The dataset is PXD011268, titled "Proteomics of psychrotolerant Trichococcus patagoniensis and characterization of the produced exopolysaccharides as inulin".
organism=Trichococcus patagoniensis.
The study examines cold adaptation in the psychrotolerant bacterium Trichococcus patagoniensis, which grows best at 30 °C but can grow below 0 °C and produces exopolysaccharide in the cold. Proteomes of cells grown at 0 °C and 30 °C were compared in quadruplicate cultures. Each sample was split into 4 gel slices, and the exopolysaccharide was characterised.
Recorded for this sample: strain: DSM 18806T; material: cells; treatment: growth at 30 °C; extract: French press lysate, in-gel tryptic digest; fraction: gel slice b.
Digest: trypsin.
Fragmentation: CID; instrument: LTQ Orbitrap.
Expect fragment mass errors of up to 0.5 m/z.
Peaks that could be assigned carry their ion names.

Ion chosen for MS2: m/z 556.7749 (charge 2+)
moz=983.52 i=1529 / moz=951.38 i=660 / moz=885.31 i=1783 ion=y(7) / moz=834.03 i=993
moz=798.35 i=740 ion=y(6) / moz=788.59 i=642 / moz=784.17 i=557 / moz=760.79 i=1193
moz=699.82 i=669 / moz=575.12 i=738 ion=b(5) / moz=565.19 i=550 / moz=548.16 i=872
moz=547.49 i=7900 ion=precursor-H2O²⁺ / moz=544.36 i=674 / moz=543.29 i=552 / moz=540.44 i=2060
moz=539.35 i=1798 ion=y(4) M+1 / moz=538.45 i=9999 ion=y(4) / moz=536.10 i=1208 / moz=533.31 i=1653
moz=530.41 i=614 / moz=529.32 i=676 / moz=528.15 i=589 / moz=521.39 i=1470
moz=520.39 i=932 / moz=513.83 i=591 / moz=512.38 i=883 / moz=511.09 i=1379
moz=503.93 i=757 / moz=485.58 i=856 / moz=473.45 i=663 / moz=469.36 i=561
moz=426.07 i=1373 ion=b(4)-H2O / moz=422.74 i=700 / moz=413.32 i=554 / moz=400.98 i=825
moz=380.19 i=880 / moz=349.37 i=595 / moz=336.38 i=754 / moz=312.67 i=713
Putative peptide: VQSEMLSYR (85%)
Molecular formula: C47H77N13O16S | Theoretical neutral mass: 1111.5332 Da | Precursor mass error: +1.8 ppm | Share of listed intensity explained: 46% | Bonds covered: 3 of 8 | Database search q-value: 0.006 | Protein: Phosphoserine aminotransferase (serC, A0A2T5IN74) | Position in protein: 22-30 | Species: Trichococcus patagoniensis | Order taken from the database: V1-Q2, E4-M5, L6-R9